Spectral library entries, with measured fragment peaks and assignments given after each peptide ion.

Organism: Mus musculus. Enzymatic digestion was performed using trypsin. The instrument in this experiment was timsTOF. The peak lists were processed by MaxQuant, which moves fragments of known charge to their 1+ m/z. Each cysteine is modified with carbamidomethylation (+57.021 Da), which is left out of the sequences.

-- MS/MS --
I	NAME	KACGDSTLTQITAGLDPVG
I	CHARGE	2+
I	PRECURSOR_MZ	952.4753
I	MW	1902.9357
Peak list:
  136.075:8
  152.057:5
  169.134:42 internal-PV-CO
  171.113:4 internal-GL
  173.092:5 internal-TA
  175.107:7 y(2)
  185.092:6 internal-DP-CO
  197.128:48 internal-PV
  201.124:5
  213.087:16 internal-DP
  230.113:12 internal-TQ
  231.097:9
  272.160:100 y(3)
  284.160:4
  286.139:7 internal-GLD
  312.155:18 internal-DPV
  357.177:8 internal-AGLD
  360.138:6
  387.187:19 y(4)
  395.190:17
  413.202:4
  414.204:5
  458.225:10
  475.166:5
  532.225:5 b(5)
  723.379:11
  770.405:9
  833.380:16 b(8)
  934.427:7 b(9)
  1044.480:5 b(10)-H2O
  1045.542:7
  1062.487:19 b(10)
  1157.556:6 b(11)-H2O
  1175.573:25 b(11)
  1258.612:11 b(12)-H2O
  1276.622:15 b(12)
  1347.659:9 b(13)
  1404.686:13 b(14)
  1517.762:11 b(15)
  1632.791:39 b(16)
Posterior probability: 0.99